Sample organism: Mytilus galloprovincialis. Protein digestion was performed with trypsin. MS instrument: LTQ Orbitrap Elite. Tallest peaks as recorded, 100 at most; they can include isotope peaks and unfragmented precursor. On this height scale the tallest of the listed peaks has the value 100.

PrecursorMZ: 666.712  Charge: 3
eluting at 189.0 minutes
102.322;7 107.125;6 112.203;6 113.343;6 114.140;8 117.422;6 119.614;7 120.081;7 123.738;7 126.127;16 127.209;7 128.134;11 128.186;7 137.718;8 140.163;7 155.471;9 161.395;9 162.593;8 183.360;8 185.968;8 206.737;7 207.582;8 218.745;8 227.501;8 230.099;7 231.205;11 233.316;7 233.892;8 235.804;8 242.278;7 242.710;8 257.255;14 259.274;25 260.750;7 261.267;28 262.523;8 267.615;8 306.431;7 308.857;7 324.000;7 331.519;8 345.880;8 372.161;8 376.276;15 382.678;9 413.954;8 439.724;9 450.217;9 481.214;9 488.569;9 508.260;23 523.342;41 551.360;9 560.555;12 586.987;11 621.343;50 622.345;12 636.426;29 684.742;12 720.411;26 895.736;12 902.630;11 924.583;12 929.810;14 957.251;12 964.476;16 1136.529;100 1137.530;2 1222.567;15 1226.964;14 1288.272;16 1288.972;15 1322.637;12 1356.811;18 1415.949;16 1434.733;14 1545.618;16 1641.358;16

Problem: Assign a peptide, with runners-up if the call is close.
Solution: [+229.1629]-DYIVEDGDIILFK[+229.1629]
Posterior probability: 0.99

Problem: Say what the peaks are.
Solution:
- y1, 376.276
- y2, 523.342
- y3, 636.426
- b2, 508.260
- b3, 621.343
- b4, 720.411
- b6, 964.476
- b8, 1136.529
- Imm-F, 120.081
- tag reporter, 126.127
- tag reporter, 128.134
- b3 isotope, 622.345
- b8 isotope, 1137.530